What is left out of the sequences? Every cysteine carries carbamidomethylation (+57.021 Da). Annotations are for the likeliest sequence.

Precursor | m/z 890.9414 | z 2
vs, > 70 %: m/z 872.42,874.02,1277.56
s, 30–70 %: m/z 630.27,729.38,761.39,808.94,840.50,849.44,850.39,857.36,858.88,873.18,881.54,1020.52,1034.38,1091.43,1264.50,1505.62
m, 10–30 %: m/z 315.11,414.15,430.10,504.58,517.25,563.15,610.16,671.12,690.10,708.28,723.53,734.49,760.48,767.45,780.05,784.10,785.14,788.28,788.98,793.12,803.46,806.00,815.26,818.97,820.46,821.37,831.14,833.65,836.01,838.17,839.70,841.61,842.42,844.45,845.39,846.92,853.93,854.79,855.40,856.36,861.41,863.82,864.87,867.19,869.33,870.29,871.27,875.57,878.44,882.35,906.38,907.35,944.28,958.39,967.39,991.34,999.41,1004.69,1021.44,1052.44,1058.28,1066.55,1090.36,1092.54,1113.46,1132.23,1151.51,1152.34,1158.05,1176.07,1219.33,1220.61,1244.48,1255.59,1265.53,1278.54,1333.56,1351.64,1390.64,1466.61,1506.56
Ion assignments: {"y3": 315.11, "y4": 430.10, "y5": 517.25, "y6": 630.27, "y7": 729.38, "y8": 857.36, "y9": 1020.52, "y10": 1091.43, "y11": 1220.61, "y12": 1277.56, "y13": 1390.64, "y14": 1505.62, "b6": 690.10, "b7": 761.39, "b9": 1052.44, "b10": 1151.51, "b11": 1264.50, "b12": 1351.64, "b13": 1466.61, "b8-H2O": 906.38, "b9-H2O": 1034.38, "b12-H2O": 1333.56, "prec-H2O²⁺": 881.54, "y9+i": 1021.44, "y10+i": 1092.54, "b11+i": 1265.53, "y12+i": 1278.54, "y14+i": 1506.56}
Peptide call: FQDLGEAYQVLSDPAK [0.99]
Theoretical neutral mass: 1779.8679 Da
Precursor mass error: +0.2 ppm
Intensity explained: 36%
Cleavages seen: 12 of 15
Measured neutral mass: 1779.868 Da
Stretches of unproven order: F1-Q2, P14-K16

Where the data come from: Protease for the digest: trypsin. Fragmentation technique: CID. Expect fragment mass errors of up to 0.5 m/z.